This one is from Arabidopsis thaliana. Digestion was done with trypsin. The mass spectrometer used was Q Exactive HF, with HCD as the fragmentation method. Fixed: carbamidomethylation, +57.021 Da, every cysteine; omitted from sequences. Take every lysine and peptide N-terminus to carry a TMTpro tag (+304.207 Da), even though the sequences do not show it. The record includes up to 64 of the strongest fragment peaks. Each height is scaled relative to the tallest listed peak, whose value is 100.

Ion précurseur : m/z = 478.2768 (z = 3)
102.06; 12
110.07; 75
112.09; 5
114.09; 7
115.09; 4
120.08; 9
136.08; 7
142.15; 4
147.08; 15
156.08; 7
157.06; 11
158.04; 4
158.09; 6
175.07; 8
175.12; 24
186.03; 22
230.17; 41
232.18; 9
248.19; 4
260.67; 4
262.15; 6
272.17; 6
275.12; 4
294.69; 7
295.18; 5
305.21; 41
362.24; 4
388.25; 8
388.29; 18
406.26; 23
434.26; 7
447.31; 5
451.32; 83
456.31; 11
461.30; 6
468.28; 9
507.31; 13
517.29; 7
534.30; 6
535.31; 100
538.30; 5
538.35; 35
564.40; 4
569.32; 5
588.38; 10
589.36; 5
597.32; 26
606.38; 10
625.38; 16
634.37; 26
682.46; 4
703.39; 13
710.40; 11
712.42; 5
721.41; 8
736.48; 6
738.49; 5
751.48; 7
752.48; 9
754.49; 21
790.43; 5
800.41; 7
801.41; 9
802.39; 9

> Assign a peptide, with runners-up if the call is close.
TEVSSSSK [firm]

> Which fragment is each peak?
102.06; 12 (imm E)
110.07; 75 (?)
112.09; 5 (?)
114.09; 7 (?)
115.09; 4 (?)
120.08; 9 (?)
136.08; 7 (?)
142.15; 4 (?)
147.08; 15 (?)
156.08; 7 (?)
157.06; 11 (?)
158.04; 4 (?)
158.09; 6 (?)
175.07; 8 (?)
175.12; 24 (?)
186.03; 22 (?)
230.17; 41 (?)
232.18; 9 (?)
248.19; 4 (?)
260.67; 4 (y2-H2O^2+)
262.15; 6 (?)
272.17; 6 (?)
275.12; 4 (?)
294.69; 7 (?)
295.18; 5 (?)
305.21; 41 (intact tag)
362.24; 4 (?)
388.25; 8 (?)
388.29; 18 (?)
406.26; 23 (b1)
434.26; 7 (?)
447.31; 5 (?)
451.32; 83 (y1)
456.31; 11 (?)
461.30; 6 (?)
468.28; 9 (?)
507.31; 13 (a2)
517.29; 7 (b2-H2O)
534.30; 6 (?)
535.31; 100 (b2)
538.30; 5 (?)
538.35; 35 (y2)
564.40; 4 (?)
569.32; 5 (?)
588.38; 10 (?)
589.36; 5 (?)
597.32; 26 (?)
606.38; 10 (a3)
625.38; 16 (y3)
634.37; 26 (b3)
682.46; 4 (?)
703.39; 13 (b4-H2O)
710.40; 11 (?)
712.42; 5 (y4)
721.41; 8 (b4)
736.48; 6 (?)
738.49; 5 (?)
751.48; 7 (?)
752.48; 9 (?)
754.49; 21 (?)
790.43; 5 (b5-H2O)
800.41; 7 (?)
801.41; 9 (?)
802.39; 9 (?)

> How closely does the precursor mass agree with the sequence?
Taking 478.2761 as the calculated m/z, the error equals +1.4 ppm.

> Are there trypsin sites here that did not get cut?
No site was missed.

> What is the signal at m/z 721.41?
m/z 721.41 is b4: the first 4 residues (TEVS), charge 1+.

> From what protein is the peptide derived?
Sec-independent protein translocase protein TATA, chloroplastic (TATA, Q9LKU2), residues 137 to 144 (other genes whose proteins hold it: 1).